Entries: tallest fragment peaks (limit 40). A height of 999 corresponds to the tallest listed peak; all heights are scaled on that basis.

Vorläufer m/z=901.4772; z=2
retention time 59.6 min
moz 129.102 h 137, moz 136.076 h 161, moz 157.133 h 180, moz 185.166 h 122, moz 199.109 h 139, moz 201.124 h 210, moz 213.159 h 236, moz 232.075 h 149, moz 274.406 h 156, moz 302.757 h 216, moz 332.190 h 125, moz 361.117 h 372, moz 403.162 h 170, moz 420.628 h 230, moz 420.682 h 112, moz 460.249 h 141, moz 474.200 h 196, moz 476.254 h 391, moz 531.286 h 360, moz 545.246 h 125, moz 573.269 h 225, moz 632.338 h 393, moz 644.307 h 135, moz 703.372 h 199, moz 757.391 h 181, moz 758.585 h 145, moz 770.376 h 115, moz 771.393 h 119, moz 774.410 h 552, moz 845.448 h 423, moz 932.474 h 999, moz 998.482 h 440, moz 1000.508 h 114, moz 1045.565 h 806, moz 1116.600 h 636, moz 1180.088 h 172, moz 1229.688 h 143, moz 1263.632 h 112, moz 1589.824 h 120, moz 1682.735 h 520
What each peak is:
| m/z | ion |
|---|---|
| 129.102 | y1-18 |
| 185.166 | a2 |
| 201.124 | y2-17 |
| 213.159 | b2 |
| 232.075 | internal AC[+57.0215] |
| 332.190 | y3 |
| 361.117 | internal AC[+57.0215]E |
| 403.162 | internal C[+57.0215]EI |
| 460.249 | y4 |
| 474.200 | internal AC[+57.0215]EI |
| 531.286 | y5 |
| 573.269 | b5 |
| 632.338 | y6 |
| 703.372 | y7 |
| 757.391 | b7 |
| 774.410 | y8 |
| 845.448 | y9 |
| 932.474 | y10 |
| 1045.565 | y11 |
| 1116.600 | y12 |
| 1229.688 | y13 |
Candidates, best first:
  IVAC[+57.0215]EIALSAAATAQNAK (confidence 99%)
Modifications: carbamidomethylation on C4
Formula: C76H132N22O26S
Calculated mass: 1800.9404 Da
Error: -0.3 ppm
Matched intensity: 65%
Cleavages seen: 12 of 17
Protein match: MICOS complex subunit Mic60 (Mitofilin, P91928)
Protein's organism: Drosophila melanogaster
Neutral mass: 1800.940 Da
Order not fixed by the main ion series: I1-V2, A3-E5, N16-K18

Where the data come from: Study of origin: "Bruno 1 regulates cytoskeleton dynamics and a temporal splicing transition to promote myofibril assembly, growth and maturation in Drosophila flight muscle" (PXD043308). Species: Drosophila melanogaster. Sample details: material: flight muscle. Cleaved with trypsin. Note that the data were acquired on Q Exactive HF with HCD fragmentation.